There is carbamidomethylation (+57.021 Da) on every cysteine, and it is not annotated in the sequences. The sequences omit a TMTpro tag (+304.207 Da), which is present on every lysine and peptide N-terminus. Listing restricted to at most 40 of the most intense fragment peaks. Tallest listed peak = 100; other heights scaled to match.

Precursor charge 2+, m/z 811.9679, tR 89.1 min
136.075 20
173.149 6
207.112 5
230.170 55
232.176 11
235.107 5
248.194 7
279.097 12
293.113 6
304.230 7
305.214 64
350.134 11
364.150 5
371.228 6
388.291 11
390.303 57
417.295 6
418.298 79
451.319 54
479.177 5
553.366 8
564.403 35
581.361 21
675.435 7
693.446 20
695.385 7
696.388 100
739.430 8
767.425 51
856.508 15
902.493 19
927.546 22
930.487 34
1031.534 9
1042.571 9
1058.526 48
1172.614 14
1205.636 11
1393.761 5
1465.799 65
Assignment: LYDAYELK
How sure: confident, 99%
Elemental formula: C64[13C]14H121N11[15N]4O21
Calculated monoisotopic mass: 1621.9213 Da
Precursor error: -0.0 ppm
Share of listed intensity explained: 74%
Backbone bonds with an ion: 7 of 7
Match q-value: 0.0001
Protein's organism: Mus musculus
Residues whose order the peaks leave open: none
What each peak is: 451.319 (y1) | 564.403 (y2) | 693.446 (y3) | 856.508 (y4) | 927.546 (y5) | 1042.571 (y6) | 1205.636 (y7) | 418.298 (b1) | 581.361 (b2) | 696.388 (b3) | 767.425 (b4) | 930.487 (b5) | 1172.614 (b7) | 675.435 (y3-H2O) | 390.303 (a1) | 553.366 (a2) | 739.430 (a4) | 902.493 (a5) | 207.112 (int(AY-CO)) | 235.107 (int(AY)) | 279.097 (int(YD)) | 293.113 (int(YE)) | 350.134 (int(YDA)) | 364.150 (int(AYE)) | 479.177 (int(DAYE)) | 136.075 (imm Y) | 305.214 (cleaved tag)

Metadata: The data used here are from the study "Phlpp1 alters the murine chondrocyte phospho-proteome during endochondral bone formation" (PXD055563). The material is from Mus musculus. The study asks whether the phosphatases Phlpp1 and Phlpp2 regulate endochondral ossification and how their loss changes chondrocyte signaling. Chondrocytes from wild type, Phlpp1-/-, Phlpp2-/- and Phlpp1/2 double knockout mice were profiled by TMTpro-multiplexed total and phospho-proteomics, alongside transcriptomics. Recorded for this sample: material: chondrocytes; extract: total protein (unenriched); fraction: 07. Digestion was done with trypsin. The instrument used was Orbitrap Fusion Lumos.